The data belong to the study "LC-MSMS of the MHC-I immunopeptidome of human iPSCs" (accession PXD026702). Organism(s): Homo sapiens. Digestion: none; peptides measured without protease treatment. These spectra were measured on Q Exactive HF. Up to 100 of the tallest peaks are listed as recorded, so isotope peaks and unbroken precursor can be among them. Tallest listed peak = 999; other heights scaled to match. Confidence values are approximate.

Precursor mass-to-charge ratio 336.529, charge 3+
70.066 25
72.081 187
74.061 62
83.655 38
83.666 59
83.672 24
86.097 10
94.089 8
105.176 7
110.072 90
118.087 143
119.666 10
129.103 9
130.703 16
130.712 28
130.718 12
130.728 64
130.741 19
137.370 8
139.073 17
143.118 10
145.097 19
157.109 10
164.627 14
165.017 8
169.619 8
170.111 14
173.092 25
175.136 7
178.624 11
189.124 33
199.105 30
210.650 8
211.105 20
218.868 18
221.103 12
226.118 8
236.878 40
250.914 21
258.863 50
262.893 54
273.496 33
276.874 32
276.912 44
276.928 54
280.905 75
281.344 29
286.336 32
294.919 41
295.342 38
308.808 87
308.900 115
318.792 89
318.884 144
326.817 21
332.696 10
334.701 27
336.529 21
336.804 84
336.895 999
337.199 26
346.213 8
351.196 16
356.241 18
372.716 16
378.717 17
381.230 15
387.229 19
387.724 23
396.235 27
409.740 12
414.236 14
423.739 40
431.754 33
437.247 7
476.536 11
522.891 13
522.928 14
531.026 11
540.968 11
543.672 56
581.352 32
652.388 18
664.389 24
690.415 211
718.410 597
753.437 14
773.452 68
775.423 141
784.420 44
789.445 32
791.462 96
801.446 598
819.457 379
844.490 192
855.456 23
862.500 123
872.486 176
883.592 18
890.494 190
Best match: RKAPQHTAV
Reliability: 0.99
PTMs: none
Formula: C43H74N16O12
Theoretical neutral mass: 1006.5672 Da
Protein match: 26S proteasome non-ATPase regulatory subunit 3 (PSMD3, O43242)
Protein positions: 314-322
Measured neutral mass: 1006.565 Da
Fragment assignments: y1 118.087; y2 189.124; b3 356.241; b3(2+) 178.624; b5 581.352; b6 718.410; b7 819.457; b8 890.494; b3-18(2+) 169.619; b3-17(2+) 170.111; b6-17(2+) 351.196; b7-18 801.446; b8-18 872.486; a6 690.415; a7 791.462; a8 862.500; p(3+) 336.529; internal TA-28 145.097; internal TA 173.092; internal PQ 226.118; Imm-P 70.066; Imm-V 72.081; Imm-T 74.061; Imm-H 110.072